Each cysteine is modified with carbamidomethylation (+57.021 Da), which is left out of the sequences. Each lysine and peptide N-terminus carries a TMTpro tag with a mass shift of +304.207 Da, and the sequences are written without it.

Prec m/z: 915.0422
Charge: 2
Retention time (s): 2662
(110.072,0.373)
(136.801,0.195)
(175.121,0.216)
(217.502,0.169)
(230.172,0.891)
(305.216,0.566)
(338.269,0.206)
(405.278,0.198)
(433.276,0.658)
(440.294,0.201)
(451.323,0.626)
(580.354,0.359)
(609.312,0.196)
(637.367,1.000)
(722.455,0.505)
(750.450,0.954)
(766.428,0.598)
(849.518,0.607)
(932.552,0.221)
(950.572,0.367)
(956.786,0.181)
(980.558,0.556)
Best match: QFGIVTIGEEK (0.99)
Mods: only the fixed ones | Elemental formula: C71[13C]14H139N15[15N]4O24 | Bonds covered: 8 of 10 | Protein: Neuronal membrane glycoprotein M6-a (Gpm6a, P35802) | Residues: 179-189 | Organism: Mus musculus | Stretches of unproven order: F2-G3, G8-E9
Fragment assignments: y1 = 451.323, y2 = 580.354, y4 = 766.428, y6 = 980.558, b1 = 433.276, b3 = 637.367, b4 = 750.450, b5 = 849.518, b6 = 950.572, b6-18 = 932.552, a1 = 405.278, a4 = 722.455, cleaved tag = 305.216

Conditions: The analysed material came from Mus musculus. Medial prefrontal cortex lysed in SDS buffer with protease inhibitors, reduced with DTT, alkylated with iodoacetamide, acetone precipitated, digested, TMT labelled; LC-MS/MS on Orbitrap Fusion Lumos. Sample conditions: material: medial prefrontal cortex. Protein digestion was performed with trypsin. The experiment used Orbitrap Fusion Lumos as its mass spectrometer.